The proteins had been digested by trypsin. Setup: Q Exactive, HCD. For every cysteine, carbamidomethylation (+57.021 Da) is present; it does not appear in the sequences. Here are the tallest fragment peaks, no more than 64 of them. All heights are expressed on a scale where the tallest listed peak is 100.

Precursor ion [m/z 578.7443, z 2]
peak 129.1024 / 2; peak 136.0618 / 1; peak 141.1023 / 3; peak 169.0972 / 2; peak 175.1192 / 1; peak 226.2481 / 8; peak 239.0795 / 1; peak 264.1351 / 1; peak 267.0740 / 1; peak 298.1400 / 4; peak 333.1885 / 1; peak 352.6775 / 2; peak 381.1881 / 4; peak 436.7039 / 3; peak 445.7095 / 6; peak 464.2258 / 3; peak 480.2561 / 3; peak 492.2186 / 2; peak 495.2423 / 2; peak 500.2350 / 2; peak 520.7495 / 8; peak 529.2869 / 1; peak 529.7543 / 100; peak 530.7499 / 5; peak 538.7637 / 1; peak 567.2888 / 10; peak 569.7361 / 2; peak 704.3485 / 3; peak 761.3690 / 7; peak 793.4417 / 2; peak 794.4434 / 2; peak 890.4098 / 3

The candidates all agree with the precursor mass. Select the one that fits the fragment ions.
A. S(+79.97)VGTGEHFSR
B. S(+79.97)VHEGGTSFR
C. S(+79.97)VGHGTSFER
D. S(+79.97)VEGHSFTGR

D fits best.

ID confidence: 99%
Peak identities: parent-H3PO4++ 529.7543; y5 567.2888; y7 761.3690; y8++ 445.7095; y7++ 381.1881; b3-H3PO4 298.1400; y8-H2O++ 436.7039; y6 704.3485; y8 890.4098; y4 480.2561; b5-H3PO4 492.2186; y6++ 352.6775; parent-H2O++ 569.7361; b2-H3PO4 169.0972; y9++ 495.2423; y3 333.1885; b2 267.0740; y1 175.1192; a2 239.0795